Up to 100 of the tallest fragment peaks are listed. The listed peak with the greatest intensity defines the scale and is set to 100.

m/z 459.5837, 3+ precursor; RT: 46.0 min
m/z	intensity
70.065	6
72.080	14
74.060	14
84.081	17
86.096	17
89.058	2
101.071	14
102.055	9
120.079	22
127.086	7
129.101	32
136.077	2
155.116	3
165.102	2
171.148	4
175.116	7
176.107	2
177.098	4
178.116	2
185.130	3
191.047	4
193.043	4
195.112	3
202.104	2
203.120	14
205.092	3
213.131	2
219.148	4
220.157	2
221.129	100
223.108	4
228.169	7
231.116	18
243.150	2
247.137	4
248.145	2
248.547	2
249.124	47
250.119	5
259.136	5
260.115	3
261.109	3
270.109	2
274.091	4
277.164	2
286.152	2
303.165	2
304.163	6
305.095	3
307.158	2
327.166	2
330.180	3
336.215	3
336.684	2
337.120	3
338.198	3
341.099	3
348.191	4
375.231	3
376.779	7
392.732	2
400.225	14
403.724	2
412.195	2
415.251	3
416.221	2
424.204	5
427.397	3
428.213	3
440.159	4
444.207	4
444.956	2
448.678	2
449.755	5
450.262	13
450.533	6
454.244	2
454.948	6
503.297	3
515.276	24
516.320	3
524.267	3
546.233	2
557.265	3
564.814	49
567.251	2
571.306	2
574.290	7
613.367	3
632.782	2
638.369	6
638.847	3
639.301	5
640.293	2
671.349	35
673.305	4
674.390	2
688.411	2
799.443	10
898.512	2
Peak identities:
mz,ion
175.116,y(1) +R
574.290,y(5)
671.349,y(6) +P
799.443,y(7) +K
400.225,y(7)^2+
898.512,y(8) +V
449.755,y(8)^2+
515.276,y(9)^2+ +M
564.814,y(10)^2+ +V
249.124,b(2) +TF
348.191,b(3) +V
286.152,y(2)-17
557.265,y(5)-17
231.116,b(2)-18
330.180,b(3)-18
74.060,a(1)
221.129,a(2)
228.169,int(VK)
270.109,int(PDG)
70.065,P immonium
72.080,V immonium
84.081,K-17 immonium
101.071,Q immonium
120.079,F immonium
Potential peptides:
1. TFVMVKPDGVQR (confidence 0.99)
Mods: none
Error: +0.8 ppm
Bonds covered: 7 of 11
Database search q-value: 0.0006
Organism: Haloferax mediterranei
Order not fixed by the main ion series: T1-F2, D8-Q11

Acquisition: The material is from Haloferax mediterranei ATCC 33500. The sample: strain: R-4 (ATCC 33500); material: membrane fraction (detergent micelles); genotype: wild type; treatment: anaerobic with 50 mM nitrate (denitrifying); time: 6 days anaerobic incubation; medium: 20% salt water with 0.5% yeast extract; extract: Triton X-100 solubilised membrane proteins; method: reversed-phase peptide LC, positive ESI QTOF, Auto MS/MS. Cleavage enzyme: trypsin. Fragmentation technique: CID.